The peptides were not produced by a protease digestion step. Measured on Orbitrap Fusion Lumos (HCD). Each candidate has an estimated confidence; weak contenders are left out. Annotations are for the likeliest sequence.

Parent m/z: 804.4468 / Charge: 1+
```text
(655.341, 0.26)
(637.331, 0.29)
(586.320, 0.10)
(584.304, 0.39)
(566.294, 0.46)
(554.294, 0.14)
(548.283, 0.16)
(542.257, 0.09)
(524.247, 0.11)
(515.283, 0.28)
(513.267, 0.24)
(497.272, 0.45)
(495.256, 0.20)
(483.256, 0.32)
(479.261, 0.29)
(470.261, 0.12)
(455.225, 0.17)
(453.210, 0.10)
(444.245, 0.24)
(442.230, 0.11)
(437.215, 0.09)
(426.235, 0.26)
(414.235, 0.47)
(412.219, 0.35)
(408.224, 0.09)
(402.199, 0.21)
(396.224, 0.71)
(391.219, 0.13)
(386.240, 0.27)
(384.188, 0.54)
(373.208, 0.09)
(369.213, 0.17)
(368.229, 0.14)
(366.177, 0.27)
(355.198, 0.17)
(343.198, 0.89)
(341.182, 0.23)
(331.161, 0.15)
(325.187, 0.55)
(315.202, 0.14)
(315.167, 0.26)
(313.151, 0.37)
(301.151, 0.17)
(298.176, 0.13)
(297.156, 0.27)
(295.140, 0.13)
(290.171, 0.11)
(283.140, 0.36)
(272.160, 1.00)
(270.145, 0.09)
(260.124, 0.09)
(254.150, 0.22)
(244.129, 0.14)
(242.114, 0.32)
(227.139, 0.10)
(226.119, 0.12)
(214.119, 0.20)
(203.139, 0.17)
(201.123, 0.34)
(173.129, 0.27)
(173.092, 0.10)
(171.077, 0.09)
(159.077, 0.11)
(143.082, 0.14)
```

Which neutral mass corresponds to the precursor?
By the relation M = (m/z − 1.00728) × 1, M is 803.440 Da.

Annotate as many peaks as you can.
y2 = 203.139, y3 = 290.171, y4 = 391.219, b2 = 201.123, b3 = 272.160, b4 = 343.198, b5 = 414.235, b6 = 515.283, y4-H2O = 373.208, y5-H2O = 444.245, y7-H2O = 586.320, b4-H2O = 325.187, b5-H2O = 396.224, b6-H2O = 497.272, b7-H2O = 584.304, b8-H2O = 655.341, a2 = 173.129, a4 = 315.202, a5 = 386.240, AA internal = 143.082, SA internal = 159.077, AT internal = 173.092, AAA internal = 214.119, AAT-H2O internal = 226.119, ATS-H2O internal = 242.114, AAT internal = 244.129, ATS internal = 260.124, AAAT internal = 315.167, AATS internal = 331.161

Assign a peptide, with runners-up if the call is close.
SIAAATSAL (secure)

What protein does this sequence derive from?
Talin-1 (TLN1, Q9Y490), residues 2351 to 2359 (not unique: other genes encoding it, 1).

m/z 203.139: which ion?
The peak at m/z 203.139 is the ion y2, which here means the last 2 residues (AL), charge 1+.

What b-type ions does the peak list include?
b2, b3, b4, b5 and b6.